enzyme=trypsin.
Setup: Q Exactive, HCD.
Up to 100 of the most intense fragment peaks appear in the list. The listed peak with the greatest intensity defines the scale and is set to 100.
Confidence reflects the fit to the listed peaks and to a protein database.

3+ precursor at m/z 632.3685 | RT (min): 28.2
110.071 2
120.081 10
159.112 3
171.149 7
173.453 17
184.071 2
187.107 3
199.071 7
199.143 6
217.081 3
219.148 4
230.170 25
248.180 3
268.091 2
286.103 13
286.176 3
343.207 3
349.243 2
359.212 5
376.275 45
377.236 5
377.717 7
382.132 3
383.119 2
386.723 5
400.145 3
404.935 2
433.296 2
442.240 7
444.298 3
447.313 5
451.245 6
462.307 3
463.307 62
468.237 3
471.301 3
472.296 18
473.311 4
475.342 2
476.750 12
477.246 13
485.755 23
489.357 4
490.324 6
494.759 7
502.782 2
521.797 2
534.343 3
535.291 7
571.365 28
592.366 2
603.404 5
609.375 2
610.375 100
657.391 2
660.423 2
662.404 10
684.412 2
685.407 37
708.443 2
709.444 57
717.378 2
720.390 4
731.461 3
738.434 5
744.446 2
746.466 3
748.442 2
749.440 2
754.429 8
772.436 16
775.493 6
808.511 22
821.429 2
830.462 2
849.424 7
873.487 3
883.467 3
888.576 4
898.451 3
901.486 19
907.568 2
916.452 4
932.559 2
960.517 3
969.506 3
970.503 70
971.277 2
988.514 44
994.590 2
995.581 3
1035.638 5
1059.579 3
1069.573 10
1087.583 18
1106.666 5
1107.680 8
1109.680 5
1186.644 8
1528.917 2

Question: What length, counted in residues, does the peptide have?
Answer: It contains 13 residues.

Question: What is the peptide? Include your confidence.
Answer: [+229.1629]-EIVNSESVVVFSK[+229.1629]
Confidence: 99%
Runners-up: none in contention

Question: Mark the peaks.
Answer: {"imm F": 120.081, "SV-CO internal": 159.112, "VV-CO internal": 171.149, "SV internal": 187.107, "SE-H2O internal": 199.071, "VV internal": 199.143, "SE internal": 217.081, "intact tag": 230.170, "SVV internal": 286.176, "b1": 359.212, "y1": 376.275, "a2": 444.298, "y2": 463.307, "b2": 472.296, "b3": 571.365, "y3-H2O": 592.366, "y3": 610.375, "b4": 685.407, "y4": 709.444, "a5": 744.446, "b5-H2O": 754.429, "b5": 772.436, "y5": 808.511, "a6": 873.487, "b6-H2O": 883.467, "b6": 901.486, "a7": 960.517, "b7-H2O": 970.503, "b7": 988.514, "a8": 1059.579, "b8-H2O": 1069.573, "b8": 1087.583, "b9": 1186.644}

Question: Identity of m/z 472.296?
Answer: The peak at m/z 472.296 belongs to b2, i.e. the first 2 residues (EI), charge 1+.

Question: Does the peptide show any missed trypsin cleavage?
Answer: No missed sites.

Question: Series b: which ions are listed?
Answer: b1, b2, b3, b4, b5, b6, b7, b8 and b9.

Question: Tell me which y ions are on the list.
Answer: y1, y2, y3, y4 and y5.